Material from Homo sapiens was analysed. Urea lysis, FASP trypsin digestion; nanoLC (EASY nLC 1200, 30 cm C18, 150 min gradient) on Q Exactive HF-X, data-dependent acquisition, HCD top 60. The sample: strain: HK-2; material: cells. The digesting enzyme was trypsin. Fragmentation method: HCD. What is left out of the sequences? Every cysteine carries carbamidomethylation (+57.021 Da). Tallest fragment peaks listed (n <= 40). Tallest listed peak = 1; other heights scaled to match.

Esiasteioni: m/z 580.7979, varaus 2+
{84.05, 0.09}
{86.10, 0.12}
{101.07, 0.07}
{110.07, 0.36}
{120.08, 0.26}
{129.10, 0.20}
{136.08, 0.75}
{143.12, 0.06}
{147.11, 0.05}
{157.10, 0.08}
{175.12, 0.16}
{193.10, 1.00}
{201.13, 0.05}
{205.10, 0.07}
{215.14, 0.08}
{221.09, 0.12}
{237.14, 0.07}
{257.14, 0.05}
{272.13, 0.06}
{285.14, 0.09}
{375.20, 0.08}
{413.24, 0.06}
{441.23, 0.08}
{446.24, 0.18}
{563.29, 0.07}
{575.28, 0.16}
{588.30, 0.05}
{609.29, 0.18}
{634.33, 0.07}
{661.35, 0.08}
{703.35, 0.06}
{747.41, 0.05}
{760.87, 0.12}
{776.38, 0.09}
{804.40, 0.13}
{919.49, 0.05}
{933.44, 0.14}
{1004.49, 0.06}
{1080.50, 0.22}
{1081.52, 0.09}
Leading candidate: GVDLDAQTWR
Est. probability: 85%
Modifications: none
Chemical formula: C50H77N15O17
Share of listed intensity explained: 17%
From protein: Trifunctional purine biosynthetic protein adenosine-3 (GART, P22102)
Neutral mass: 1159.581 Da
Termini: one end was not made by the enzyme
Assigned peaks:
* 175.12 = y1
* 661.35 = y5
* 776.38 = y6
* 1004.49 = y8
* 157.10 = b2
* 272.13 = b3
* 129.10 = a2
* 84.05 = immonium Q-NH3
* 86.10 = immonium L/I
* 101.07 = immonium Q